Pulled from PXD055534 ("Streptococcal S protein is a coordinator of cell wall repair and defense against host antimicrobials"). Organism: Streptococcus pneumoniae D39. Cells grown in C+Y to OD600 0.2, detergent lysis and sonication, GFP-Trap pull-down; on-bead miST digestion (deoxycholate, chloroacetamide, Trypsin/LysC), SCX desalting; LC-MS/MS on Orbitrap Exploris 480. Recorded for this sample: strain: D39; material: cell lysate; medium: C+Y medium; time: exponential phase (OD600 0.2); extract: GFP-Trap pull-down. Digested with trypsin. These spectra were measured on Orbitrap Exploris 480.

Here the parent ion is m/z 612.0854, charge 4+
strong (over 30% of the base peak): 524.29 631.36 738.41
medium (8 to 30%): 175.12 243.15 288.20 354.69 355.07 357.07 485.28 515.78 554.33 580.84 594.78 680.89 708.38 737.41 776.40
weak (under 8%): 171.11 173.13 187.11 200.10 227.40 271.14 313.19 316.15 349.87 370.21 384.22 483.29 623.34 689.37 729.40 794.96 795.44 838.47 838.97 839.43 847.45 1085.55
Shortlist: {"VAAQLASESIDVTLPGRPVATGHR": "99%"}
Modified residues: none | Molecular formula: C105H177N33O34 | Calculated mass: 2444.3136 Da | Precursor mass error: -0.4 ppm | Matched intensity: 68% | Bonds covered: 14 of 23 | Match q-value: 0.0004 | Observed mass: 2444.312 Da | Order not shown by the fragments: V1-A2, A3-Q4, S7-E8, P15-R17, P18-V19, A20-H23
Ion assignments: 524.29 y10++, 631.36 y12++, 738.41 y14++, 680.89 y13++, 580.84 y11++, 175.12 y1+, 554.33 b6+, 737.41 y7+, 515.78 y10-NH3++, 839.43 b9-H2O+, 316.15 internal SID, 838.97 y16++ iso1, 794.96 y15++, 1085.55 b11+, 171.11 b2+, 483.29 b5+, 349.87 y10+++, 838.47 y16++, 729.40 y14-H2O++, 384.22 internal AAQL, 200.10 internal AQ, 370.21 b4+, 313.19 internal AQL, 271.14 y5++